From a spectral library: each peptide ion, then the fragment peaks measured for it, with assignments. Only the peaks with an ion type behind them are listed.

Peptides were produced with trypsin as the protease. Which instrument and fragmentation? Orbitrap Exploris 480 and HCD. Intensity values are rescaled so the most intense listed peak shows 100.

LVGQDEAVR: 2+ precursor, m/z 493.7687
175.120 5 y1
185.166 49 a2
186.089 2 internal GQ
213.161 12 b2
270.183 1 b3
274.189 1 y2
345.228 3 y3
350.176 1 y6-H2O²⁺
437.224 2 y8²⁺
474.269 8 y4
485.251 2 parent-NH3²⁺
589.297 13 y5
717.356 5 y6
757.354 4 y7-NH3
774.378 100 y7
873.446 12 y8
ID confidence: 0.99

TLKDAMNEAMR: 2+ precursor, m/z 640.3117
175.119 11 y1
187.144 52 a2
215.140 11 b2
242.186 6 internal LK
244.129 5 internal KD
315.166 3 internal KDA
377.196 7 y3
458.262 9 b4
524.731 11 y9-NH3²⁺
529.298 5 b5
533.245 100 y9²⁺
589.786 13 y10²⁺
620.288 15 y5
631.309 7 parent-H2O²⁺
631.807 7 parent-H2O²⁺ isotope
751.322 24 y6
822.361 50 y7
1048.463 3 y9-NH3
1065.482 50 y9
ID confidence: 0.99